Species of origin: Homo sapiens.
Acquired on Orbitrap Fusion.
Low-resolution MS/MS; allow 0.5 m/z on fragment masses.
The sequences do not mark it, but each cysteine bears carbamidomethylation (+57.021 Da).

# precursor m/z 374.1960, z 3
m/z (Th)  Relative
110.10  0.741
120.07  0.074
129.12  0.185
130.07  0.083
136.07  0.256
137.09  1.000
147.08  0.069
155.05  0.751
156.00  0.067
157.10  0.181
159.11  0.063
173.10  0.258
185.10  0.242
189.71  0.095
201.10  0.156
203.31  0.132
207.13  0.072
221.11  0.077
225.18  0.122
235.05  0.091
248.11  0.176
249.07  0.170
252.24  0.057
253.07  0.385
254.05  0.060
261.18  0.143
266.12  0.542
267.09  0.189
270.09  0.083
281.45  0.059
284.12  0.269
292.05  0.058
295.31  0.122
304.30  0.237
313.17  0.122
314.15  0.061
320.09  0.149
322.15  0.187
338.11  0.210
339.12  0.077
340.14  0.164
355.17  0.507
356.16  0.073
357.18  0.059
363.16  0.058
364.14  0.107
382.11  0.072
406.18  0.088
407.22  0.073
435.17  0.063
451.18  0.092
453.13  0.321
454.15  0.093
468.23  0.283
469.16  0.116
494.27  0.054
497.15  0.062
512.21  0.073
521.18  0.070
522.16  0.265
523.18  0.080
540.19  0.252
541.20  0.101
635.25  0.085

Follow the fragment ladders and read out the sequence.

Charge 3+ and m/z 374.1960 put the neutral mass of the precursor at 1119.566 Da.

y ions in order from the C-terminus, measured from water plus a proton (19.018):
y 155.05: +136.03 = residues left unassigned
y 284.12: +129.07 = E
y 355.17: +71.05 = A
y 468.23: +113.06 = L/I
Subtracting the last y ion from MH+: 652.34 = residues left unassigned

Starting from a proton (1.007), the b series reads from the N-terminus:
b2 201.10: +200.09 = a gap, perhaps A + E, or L/I + S, or T + V
b3 338.11: +137.01 = H
b4 453.13: +115.02 = D
b5 540.19: +87.06 = S

From b 540.19, y 468.23 and the neutral mass: 113.16 = L/I

Putting the steps together: <gap 200.09>HDSLLAE<gap 136.03>. This is not a full sequence. I and L are not distinguished.

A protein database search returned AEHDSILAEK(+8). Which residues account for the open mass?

AE accounts for the 200.09 gap (calc. 200.080).
K(+8) accounts for the 136.03 gap (calc. 136.109).
The whole peptide comes to 1119.565 Da, against 1119.566 measured.

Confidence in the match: near certain
Peak identities: 155.05 = y1; 284.12 = y2; 355.17 = y3; 468.23 = y4; 201.10 = b2; 338.11 = b3; 453.13 = b4; 540.19 = b5; 137.09 = y1-H2O; 266.12 = y2-H2O; 451.18 = y4-NH3; 320.09 = b3-H2O; 435.17 = b4-H2O; 522.16 = b5-H2O; 635.25 = b6-H2O; 173.10 = a2; 110.10 = immonium H; 356.16 = y3 iso1; 454.15 = b4 iso1; 469.16 = y4 iso1; 523.18 = b5-H2O iso1; 541.20 = b5 iso1